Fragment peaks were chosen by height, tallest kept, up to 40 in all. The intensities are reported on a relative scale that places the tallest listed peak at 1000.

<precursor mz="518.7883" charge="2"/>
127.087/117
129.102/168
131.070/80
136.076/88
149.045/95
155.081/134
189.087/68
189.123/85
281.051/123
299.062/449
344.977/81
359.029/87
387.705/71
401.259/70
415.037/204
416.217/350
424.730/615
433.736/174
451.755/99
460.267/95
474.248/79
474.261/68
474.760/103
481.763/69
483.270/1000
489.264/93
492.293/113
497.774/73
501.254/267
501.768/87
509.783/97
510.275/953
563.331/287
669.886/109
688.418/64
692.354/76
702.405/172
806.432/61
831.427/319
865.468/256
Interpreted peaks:
189.12 → y2 +VA
492.29 → y4 +FR
563.33 → y5 +A
155.08 → b2 +GP
474.25 → b4 +YR
692.35 → b6 +AF
424.73 → b7^2+ +R
474.26 → b8^2+ +V
702.41 → y6-NH3
865.47 → y7-NH3
481.76 → y8-NH3^2+
831.43 → b7-NH3
416.22 → b7-NH3^2+
127.09 → a2
509.78 → prec-H2O^2+
510.28 → prec-NH3^2+
136.08 → imm. Y
Candidates:
* GPYRAFRVA (very strong)
Modified residues: none
Chemical formula: C48H73N15O11
Intensity explained: 51%
Source protein: Constitutive coactivator of PPAR-gamma-like protein 1 (FAM120A, Q9NZB2)
Residues: 905-913
Measured neutral mass: 1035.562 Da
Residues whose order the peaks leave open: G1-P2, Y3-R4

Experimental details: In terms of species, the sample is from Homo sapiens. The sample: extract: HLA-I bound peptides (immunoprecipitation). Measurement was carried out with no protease digestion. Tandem mass spectra were obtained on Orbitrap Fusion Lumos by means of HCD fragmentation.